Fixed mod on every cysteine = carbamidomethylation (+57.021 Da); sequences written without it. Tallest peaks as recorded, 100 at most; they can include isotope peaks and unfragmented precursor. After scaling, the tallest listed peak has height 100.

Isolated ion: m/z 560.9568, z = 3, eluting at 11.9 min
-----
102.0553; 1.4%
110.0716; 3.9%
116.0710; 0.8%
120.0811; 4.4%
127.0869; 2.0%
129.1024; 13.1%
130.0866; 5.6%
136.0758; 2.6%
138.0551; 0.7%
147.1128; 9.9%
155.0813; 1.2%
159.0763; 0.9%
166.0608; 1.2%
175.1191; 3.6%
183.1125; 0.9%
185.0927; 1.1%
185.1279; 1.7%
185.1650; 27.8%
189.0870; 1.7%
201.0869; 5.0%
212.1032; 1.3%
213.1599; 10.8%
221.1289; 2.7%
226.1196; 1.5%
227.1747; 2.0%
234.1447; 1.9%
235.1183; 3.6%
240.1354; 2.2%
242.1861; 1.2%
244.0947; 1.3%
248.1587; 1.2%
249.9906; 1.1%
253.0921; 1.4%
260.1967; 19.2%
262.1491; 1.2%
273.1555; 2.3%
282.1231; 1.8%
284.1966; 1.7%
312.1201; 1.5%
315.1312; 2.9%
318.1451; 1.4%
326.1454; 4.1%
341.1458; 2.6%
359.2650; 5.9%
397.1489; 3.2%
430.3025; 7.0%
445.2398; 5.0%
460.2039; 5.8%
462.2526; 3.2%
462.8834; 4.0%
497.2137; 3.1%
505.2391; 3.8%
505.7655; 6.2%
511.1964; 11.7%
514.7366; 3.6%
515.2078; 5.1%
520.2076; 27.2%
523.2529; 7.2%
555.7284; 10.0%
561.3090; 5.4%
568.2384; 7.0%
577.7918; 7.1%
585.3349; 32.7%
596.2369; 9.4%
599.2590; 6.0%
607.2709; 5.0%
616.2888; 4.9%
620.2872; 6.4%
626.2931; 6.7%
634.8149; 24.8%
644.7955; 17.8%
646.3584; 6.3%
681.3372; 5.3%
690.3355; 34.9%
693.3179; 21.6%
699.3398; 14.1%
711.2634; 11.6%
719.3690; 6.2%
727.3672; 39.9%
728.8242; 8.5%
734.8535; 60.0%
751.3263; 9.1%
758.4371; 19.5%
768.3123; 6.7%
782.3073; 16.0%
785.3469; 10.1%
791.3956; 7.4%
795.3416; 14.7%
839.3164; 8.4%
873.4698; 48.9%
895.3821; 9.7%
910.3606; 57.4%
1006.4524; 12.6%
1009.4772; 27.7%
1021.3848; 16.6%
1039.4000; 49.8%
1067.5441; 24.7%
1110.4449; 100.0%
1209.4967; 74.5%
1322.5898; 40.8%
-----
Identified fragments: y1 (147.1128); y2 (260.1967); y3 (359.2650); y4 (430.3025); y7 (758.4371); y8 (873.4698); y9++ (505.7655); y10 (1067.5441); y11++ (577.7918); y12++ (634.8149); y13++ (699.3398); y14++ (734.8535); y15++ (791.3956); b2 (213.1599); b3 (284.1966); b13 (1322.5898); y1-H2O (129.1024); y1-NH3 (130.0866); y2-H2O (242.1861); y13-H2O++ (690.3355); a2 (185.1650); internal AEN (315.1312); internal SGHD (397.1489); imm. E (102.0553); imm. H (110.0716)
Assignment: VLAENSGHDAQEAVIK (firm, 99%)
Precursor mass error: +0.4 ppm | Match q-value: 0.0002 | Protein match: T-complex protein 1 subunit zeta (PPAR00522_LOCUS15288, A0A7S0VF85) | Location: 453-468 | Measured neutral mass: 1679.849 Da | Order taken from the database: A10-E12

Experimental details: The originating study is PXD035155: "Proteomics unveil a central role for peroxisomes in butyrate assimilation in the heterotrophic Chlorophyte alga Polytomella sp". Derived from Polytomella sp. SAG 198.80. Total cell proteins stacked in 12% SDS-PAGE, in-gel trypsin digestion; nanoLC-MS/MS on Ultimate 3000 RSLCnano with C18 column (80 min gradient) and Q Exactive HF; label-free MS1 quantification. Sample details: strain: SAG 198.80; material: cells; medium: HBP medium with butyrate (1 gC/L); time: exponential growth phase. Digestion protease: trypsin. Tandem mass spectra were obtained on Q Exactive HF.